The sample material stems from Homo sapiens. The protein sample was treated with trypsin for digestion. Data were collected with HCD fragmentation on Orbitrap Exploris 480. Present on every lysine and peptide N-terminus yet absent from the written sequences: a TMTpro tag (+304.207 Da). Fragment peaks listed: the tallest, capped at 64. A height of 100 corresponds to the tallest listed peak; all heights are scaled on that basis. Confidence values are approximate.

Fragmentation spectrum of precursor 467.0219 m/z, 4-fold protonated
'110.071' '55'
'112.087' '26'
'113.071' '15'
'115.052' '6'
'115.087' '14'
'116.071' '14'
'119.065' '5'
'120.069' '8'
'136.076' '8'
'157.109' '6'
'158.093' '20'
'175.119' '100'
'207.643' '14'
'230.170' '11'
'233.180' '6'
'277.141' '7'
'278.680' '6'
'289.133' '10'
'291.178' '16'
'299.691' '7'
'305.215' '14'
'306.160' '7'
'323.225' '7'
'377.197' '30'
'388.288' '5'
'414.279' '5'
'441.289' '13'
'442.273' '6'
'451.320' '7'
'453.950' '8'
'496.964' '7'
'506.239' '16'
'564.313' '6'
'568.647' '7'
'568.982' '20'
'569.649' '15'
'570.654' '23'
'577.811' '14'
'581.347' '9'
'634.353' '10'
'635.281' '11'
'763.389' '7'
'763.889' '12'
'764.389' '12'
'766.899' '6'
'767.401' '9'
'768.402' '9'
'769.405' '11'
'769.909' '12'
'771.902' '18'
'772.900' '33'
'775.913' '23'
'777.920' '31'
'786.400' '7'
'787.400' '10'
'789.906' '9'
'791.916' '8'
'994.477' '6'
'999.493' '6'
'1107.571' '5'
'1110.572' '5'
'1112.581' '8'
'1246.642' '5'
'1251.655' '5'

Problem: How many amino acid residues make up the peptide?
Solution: 10 residues long.

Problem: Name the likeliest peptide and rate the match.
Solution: {"HRISKEEAMR": 0.99}

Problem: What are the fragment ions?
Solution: {"175.119": "y1", "110.071": "H immonium", "377.197": "y3", "112.087": "R-NH3 immonium", "158.093": "y1-NH3", "506.239": "y4", "291.178": "b2-NH3²⁺", "305.215": "cleaved tag", "577.811": "y7²⁺", "635.281": "y5", "289.133": "y2-NH3", "634.353": "y8²⁺", "581.347": "b2-NH3", "453.950": "b6³⁺", "306.160": "y2", "496.964": "b7³⁺", "299.691": "b2²⁺", "442.273": "b1", "157.109": "y1-H2O", "414.279": "a1"}

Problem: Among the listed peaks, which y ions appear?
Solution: y1, y2, y3, y4, y5, y7 and y8.

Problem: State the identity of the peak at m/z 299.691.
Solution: The m/z 299.691 peak is b2²⁺, meaning the first 2 residues (HR), charge 2+.

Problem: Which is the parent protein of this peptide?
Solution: Large ribosomal subunit protein uL5 (RPL11, P62913), residues 155 to 164.